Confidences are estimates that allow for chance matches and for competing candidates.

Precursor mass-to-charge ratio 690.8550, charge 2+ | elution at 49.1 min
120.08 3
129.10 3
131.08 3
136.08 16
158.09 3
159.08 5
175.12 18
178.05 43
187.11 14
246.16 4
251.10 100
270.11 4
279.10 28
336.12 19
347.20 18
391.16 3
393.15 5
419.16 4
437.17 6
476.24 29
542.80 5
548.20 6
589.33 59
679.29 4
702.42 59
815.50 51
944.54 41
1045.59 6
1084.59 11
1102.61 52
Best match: DYGTELLLETAR (near certain, 99%)
Modifications: none | Chemical formula: C60H97N15O22 | Precursor mass error: +1.6 ppm | Intensity explained: 88% | Bond coverage: 10 of 11 | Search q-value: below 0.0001 | Neutral mass: 1379.695 Da
Peak identities: 131.08 -> int. GT-28, 136.08 -> immonium Y, 158.09 -> y1-17, 159.08 -> int. GT, 175.12 -> y1, 246.16 -> y2, 251.10 -> a2, 279.10 -> b2, 336.12 -> b3, 347.20 -> y3, 419.16 -> b4-18, 437.17 -> b4, 476.24 -> y4, 542.80 -> y10-18^2, 548.20 -> b5-18, 589.33 -> y5, 679.29 -> b6, 702.42 -> y6, 815.50 -> y7, 944.54 -> y8, 1045.59 -> y9, 1084.59 -> y10-18, 1102.61 -> y10

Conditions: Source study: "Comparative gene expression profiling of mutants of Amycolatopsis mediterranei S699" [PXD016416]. Taxonomy: Amycolatopsis mediterranei S699. Recorded for this sample: material: cells. Digest: trypsin. Instrument | Q Exactive.